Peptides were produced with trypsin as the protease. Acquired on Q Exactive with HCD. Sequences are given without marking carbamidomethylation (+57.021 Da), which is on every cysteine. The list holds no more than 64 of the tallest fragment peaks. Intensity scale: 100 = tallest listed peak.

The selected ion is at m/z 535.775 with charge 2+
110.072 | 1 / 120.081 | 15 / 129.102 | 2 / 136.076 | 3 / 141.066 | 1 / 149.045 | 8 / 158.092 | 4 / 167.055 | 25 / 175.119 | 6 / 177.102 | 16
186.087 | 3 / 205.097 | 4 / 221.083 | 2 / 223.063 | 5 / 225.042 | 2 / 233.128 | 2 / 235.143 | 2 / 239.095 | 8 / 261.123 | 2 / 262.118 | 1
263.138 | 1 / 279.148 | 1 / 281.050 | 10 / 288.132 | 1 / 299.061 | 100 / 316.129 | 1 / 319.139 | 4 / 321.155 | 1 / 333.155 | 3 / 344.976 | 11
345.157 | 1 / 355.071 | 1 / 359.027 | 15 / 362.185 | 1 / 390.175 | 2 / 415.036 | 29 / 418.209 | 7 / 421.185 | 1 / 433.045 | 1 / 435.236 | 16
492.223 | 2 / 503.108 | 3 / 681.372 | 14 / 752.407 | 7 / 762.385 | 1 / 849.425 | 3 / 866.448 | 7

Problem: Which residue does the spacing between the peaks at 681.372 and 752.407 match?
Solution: With a residue mass of 71.037, alanine (A) matches the gap of 71.035.

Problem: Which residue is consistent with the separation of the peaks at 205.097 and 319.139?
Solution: Taking the difference yields 114.042, in agreement with asparagine (N), residue mass 114.043.

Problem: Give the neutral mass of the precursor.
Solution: Result 1069.535 Da; calc: (m/z − 1.00728) × 2.

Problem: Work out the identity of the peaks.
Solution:
| m/z | ion |
|---|---|
| 177.102 | a2 |
| 435.236 | y3 |
| 120.081 | immonium F |
| 681.372 | y5 |
| 752.407 | y6 |
| 866.448 | y7 |
| 418.209 | y3-NH3 |
| 175.119 | y1 |
| 158.092 | y1-NH3 |
| 205.097 | b2 |
| 319.139 | b3 |
| 849.425 | y7-NH3 |
| 136.076 | immonium Y |
| 333.155 | int FNA |
| 390.175 | b4 |
| 321.155 | y2-NH3 |
| 362.185 | a4 |

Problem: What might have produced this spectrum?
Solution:
  GFNAFVPYR (prob. 0.99)

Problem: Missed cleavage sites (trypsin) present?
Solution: Zero missed sites.

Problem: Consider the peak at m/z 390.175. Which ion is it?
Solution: The ion b4 gives the peak at m/z 390.175; it corresponds to the first 4 residues (GFNA), charge 1+.

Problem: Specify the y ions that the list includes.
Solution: y1, y3, y5, y6 and y7.

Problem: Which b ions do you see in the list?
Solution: b2, b3 and b4.